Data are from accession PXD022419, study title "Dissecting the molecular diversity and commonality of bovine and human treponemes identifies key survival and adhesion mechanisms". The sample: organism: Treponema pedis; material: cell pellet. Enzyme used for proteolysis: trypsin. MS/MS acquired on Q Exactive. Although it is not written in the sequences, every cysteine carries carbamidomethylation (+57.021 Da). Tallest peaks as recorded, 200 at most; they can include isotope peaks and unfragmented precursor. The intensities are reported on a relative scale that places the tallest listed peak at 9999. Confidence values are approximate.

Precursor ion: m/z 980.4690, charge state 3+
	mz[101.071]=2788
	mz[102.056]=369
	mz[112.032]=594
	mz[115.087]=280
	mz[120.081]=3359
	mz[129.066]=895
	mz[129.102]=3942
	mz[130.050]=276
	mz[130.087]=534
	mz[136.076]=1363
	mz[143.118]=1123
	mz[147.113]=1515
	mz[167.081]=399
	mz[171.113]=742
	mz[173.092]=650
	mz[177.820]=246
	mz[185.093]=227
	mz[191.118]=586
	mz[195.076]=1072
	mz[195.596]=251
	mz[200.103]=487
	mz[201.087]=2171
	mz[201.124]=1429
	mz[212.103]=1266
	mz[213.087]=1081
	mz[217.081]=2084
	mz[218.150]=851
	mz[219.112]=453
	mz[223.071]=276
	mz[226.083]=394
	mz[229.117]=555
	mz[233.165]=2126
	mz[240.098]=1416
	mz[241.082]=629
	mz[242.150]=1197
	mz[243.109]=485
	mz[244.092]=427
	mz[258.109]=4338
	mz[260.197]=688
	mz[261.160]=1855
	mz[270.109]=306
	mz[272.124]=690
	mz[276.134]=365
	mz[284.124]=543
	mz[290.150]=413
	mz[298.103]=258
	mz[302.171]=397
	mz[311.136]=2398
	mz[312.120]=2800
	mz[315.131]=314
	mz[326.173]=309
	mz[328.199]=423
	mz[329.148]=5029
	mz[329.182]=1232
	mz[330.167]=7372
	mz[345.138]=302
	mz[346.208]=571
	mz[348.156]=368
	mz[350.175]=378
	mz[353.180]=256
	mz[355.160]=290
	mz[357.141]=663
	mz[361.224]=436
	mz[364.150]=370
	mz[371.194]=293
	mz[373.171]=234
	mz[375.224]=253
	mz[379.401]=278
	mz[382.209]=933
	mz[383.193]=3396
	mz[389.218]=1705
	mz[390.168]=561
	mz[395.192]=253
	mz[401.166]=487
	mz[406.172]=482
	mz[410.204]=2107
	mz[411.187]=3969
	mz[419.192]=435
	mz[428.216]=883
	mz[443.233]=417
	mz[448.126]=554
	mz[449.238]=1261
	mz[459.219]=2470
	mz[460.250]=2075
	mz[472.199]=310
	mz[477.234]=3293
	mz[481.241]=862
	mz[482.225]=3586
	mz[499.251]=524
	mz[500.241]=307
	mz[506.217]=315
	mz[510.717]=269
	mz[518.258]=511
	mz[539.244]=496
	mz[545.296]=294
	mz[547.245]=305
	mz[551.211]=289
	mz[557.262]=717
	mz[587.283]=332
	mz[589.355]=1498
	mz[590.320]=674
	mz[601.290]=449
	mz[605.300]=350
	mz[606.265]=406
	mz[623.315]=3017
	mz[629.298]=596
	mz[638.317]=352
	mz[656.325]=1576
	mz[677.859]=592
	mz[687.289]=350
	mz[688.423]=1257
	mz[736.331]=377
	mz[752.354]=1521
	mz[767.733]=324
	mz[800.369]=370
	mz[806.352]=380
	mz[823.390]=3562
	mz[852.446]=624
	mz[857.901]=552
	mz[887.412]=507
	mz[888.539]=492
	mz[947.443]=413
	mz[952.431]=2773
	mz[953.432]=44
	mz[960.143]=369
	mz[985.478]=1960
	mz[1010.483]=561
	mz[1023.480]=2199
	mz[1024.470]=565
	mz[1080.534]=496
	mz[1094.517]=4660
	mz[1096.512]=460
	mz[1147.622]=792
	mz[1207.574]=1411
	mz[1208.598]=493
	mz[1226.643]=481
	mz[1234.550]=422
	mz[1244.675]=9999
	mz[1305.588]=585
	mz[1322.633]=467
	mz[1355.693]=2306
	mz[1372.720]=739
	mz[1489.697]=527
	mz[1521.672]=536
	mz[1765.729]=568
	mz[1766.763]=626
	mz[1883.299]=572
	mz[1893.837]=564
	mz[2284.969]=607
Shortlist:
  QEAVAFAESIKEDAQDIAAEAEYNQAK - 0.99
PTMs: none
Molecular formula: C126H195N33O48
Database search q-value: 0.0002
Residues whose order the peaks leave open: Q1-E2, F6-I10, K11-A14
Labelled peaks:
330.167 → internal ESI
329.148 → b3
1094.517 → y10
258.109 → b2
411.187 → b4-NH3
129.102 → y1-H2O
482.225 → b5-NH3
823.390 → y7
120.081 → imm(F)
623.315 → y5
312.120 → b3-NH3
101.071 → a1
952.431 → y8
311.136 → b3-H2O
1023.480 → y9
201.087 → internal EA
410.204 → b4-H2O
217.081 → internal ES
460.250 → y4
985.478 → b19-H2O^2+
389.218 → internal AVAF
752.354 → y6
147.113 → y1
201.124 → y2-NH3
240.098 → b2-H2O
1207.574 → y11
136.076 → imm(Y)
329.182 → y3-NH3
242.150 → internal AVA
143.118 → internal AV-CO
428.216 → b4
481.241 → b5-H2O
218.150 → y2
171.113 → internal AV
272.124 → internal AAE
173.092 → internal EA-CO
241.082 → b2-NH3
629.298 → b6-NH3
191.118 → internal AF-CO
1305.588 → y12-NH3
346.208 → y3
229.117 → internal DI
857.901 → b16-H2O^2+
130.087 → y1-NH3
1489.697 → b14
499.251 → b5
539.244 → y10-NH3^2+
200.103 → internal AQ
401.166 → internal AEAE
243.109 → internal NQ
406.172 → internal YNQ
1322.633 → y12
219.112 → internal AF
419.192 → internal AFAE
244.092 → internal QD
328.199 → y3-H2O
443.233 → y4-NH3
290.150 → internal AFA
947.443 → y17^2+
806.352 → y7-NH3
364.150 → internal AEY
102.056 → imm(E)
348.156 → internal FAE
315.131 → internal DAQ
371.194 → internal EAVA
355.160 → internal KED-H2O
373.171 → internal KED
953.432 → y8 isotope